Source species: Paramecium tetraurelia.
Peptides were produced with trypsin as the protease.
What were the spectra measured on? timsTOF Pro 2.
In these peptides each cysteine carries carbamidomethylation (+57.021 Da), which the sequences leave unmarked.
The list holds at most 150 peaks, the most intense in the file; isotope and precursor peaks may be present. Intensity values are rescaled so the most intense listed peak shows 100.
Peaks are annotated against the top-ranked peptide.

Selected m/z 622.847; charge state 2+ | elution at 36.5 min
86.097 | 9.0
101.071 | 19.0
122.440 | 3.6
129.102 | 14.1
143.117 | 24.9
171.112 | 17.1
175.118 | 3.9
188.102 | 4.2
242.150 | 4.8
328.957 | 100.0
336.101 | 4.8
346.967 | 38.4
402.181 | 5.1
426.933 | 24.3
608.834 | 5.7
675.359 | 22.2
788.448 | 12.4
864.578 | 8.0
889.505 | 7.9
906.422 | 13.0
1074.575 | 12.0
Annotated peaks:
86.10 immonium L/I
129.10 y1-H2O
143.12 a2
171.11 b2
242.15 b3
675.36 y7
788.45 y8
889.51 y9
1074.58 y11
Candidate: AVANTLSSSLGPK 0.90
PTMs: none
Molecular formula: C53H93N15O19
Explained intensity: 35%
Cleavages seen: 5 of 12
Order taken from the database: A1-V2, S7-K13